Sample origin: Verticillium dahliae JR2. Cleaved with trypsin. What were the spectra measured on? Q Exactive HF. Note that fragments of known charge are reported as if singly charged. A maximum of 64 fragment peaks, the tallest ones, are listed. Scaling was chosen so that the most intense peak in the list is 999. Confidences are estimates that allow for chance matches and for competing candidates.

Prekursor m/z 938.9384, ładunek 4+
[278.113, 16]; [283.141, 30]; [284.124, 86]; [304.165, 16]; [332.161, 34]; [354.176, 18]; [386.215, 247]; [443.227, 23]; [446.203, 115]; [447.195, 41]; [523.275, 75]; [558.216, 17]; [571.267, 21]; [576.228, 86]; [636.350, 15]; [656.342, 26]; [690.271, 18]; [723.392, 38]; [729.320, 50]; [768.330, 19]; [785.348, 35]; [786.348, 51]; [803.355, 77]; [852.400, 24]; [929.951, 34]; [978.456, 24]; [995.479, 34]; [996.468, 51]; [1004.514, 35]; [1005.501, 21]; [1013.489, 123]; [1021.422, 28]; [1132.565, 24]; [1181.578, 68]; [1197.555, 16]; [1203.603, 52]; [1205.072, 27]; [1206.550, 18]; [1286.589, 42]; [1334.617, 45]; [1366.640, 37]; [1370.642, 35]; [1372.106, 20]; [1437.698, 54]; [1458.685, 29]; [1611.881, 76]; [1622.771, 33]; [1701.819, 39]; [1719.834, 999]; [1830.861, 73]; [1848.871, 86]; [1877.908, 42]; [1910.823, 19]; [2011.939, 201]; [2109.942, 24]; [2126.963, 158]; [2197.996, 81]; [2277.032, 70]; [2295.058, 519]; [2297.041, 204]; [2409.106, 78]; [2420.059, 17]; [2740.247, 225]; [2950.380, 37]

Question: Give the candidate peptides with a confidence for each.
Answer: {"NLSGASGSEPLPAYNPADYEPGQAYAQGSHSLHPGGR": 0.99}

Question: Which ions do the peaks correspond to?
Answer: internal-YN 278.113; internal-NPA 283.141; internal-PAD 284.124; internal-PAY 332.161; b4-18 354.176; y4 386.215; b5 443.227; internal-PAYN 446.203; y5 523.275; internal-PADYE 576.228; y6 636.350; internal-PLPAYN 656.342; y7 723.392; b9-18 785.348; b9 803.355; b11-18 995.479; b11-17 996.468; y10 1004.514; b11 1013.489; y11 1132.565; b13 1181.578; y12 1203.603; y23^2+ 1205.072; y24^2+ 1286.589; y13 1366.640; y26^2+ 1370.642; y14 1437.698; b15 1458.685; y16 1622.771; y17-18 1701.819; y17 1719.834; y18-18 1830.861; y18 1848.871; y19 2011.939; y20-17 2109.942; y20 2126.963; y21 2197.996; y22-18 2277.032; y22 2295.058; y23 2409.106; y26 2740.247; y28 2950.380

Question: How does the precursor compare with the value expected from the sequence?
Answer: The calculated m/z is 938.9386, so the error is -0.2 ppm.

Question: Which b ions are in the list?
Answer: b5, b9, b11, b13 and b15.

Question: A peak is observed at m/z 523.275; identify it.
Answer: m/z 523.275 is due to y5, that is, the last 5 residues (HPGGR), charge 1+.